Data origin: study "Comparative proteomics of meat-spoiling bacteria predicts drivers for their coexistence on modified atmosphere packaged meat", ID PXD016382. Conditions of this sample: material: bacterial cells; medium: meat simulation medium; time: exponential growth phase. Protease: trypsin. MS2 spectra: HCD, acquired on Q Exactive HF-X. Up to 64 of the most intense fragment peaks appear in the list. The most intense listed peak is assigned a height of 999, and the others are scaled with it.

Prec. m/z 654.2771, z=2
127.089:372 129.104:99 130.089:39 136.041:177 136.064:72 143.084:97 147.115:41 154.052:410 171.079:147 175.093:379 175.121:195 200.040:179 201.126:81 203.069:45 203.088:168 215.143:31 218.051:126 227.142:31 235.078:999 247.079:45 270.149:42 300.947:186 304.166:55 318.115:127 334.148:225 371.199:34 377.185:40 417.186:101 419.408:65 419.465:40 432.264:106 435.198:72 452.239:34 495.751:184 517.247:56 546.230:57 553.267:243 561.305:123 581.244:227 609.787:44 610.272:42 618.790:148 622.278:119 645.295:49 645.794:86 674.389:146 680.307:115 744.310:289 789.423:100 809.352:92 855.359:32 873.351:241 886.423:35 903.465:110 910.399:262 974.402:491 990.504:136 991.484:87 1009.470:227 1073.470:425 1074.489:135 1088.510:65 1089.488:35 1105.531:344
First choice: SM(ox)VTEYGM(ox)SDR
How sure: 99%
Modified residues: oxidation on M2 and oxidation on M8
Molecular formula: C51H82N14O22S2
Mass error: +17.3 ppm
Share of listed intensity explained: 46%
Backbone bonds with an ion: 7 of 10
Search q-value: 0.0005
Protein: ATP-dependent zinc metalloprotease FtsH (ftsH, A0A4R9CGJ7)
Protein's organism: Carnobacterium divergens
Order taken from the database: S1-M2, G7-M8, S9-D10
Marked peaks: b2-CH4SO (171.079), y1 (175.121), b2 (235.078), b3-CH4SO (270.149), b3 (334.148), b4-CH4SO (371.199), y3 (377.185), b4-H2O (417.186), b4 (435.198), y5-CH4SO (517.247), b5-H2O (546.230), y5 (581.244), precursor-CH4SO++ (622.278), y6-CH4SO (680.307), y6 (744.310), y7-CH4SO (809.352), y7 (873.351), y8-CH4SO (910.399), y8 (974.402), y9-CH4SO (1009.470), y9 (1073.470)
Likely also present: AMDSNDIEKER (2+, m/z 654.31): b2 (203.088), y2 (304.166), b3 (318.115), y3 (432.264), y4 (561.305), y5 (674.389), y6 (789.423), y7 (903.465), y8 (990.504), y9 (1105.531)